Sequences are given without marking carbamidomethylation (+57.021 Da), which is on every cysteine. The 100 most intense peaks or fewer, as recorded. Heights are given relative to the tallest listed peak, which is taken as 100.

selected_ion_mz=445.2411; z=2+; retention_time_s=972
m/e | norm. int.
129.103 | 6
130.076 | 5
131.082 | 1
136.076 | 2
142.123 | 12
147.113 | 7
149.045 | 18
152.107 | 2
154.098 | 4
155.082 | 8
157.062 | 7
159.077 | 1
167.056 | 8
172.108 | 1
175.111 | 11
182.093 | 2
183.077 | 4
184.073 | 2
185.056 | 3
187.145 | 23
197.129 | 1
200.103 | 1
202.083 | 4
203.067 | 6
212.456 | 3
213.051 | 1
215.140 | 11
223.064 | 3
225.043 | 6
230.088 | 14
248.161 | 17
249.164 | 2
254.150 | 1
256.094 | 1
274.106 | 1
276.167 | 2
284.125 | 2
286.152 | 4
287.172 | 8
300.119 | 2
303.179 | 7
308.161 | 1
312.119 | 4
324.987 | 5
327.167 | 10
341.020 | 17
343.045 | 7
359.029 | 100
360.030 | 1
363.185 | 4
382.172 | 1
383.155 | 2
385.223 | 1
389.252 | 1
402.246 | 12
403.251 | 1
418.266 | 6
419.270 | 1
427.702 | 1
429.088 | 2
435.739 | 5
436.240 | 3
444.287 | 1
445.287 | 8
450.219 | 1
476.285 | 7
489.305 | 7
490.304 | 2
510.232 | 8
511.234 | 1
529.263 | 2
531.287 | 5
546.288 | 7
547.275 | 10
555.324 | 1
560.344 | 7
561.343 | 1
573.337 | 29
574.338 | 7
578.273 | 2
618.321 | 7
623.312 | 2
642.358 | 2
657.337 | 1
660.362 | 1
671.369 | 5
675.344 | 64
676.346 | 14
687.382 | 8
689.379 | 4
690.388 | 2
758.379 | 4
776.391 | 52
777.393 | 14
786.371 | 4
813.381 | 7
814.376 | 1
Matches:
1. ITGSEVGAR [very strong]
Mods: none; Molecular formula: C36H64N12O14; Theoretical neutral mass: 888.4665 Da; Error: +1.3 ppm; Intensity explained: 32%; Bond coverage: 6 of 8; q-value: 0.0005; Source protein: Uncharacterized protein (BruAb1_1798, Q57B70); Measured neutral mass: 888.468 Da; Order taken from the database: G7-R9
Interpreted peaks: y7 at 675.344; y8 at 776.391; a2 at 187.145; y8 M+1 at 777.393; y7 M+1 at 676.346; y4 at 402.246; b2 at 215.140; y6 at 618.321; y3 at 303.179; y5 at 531.287; y3-NH3 at 286.152; y8-H2O at 758.379; b2-H2O at 197.129; b3-H2O at 254.150; y4-NH3 at 385.223; internal-GSE at 274.106; internal-GSE-H2O at 256.094; y7-H2O at 657.337; y4 M+1 at 403.251

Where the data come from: Sample origin: Brucella abortus. The sample: strain: 104-M; material: cells. Digestion enzyme: trypsin. Data were collected on Q Exactive.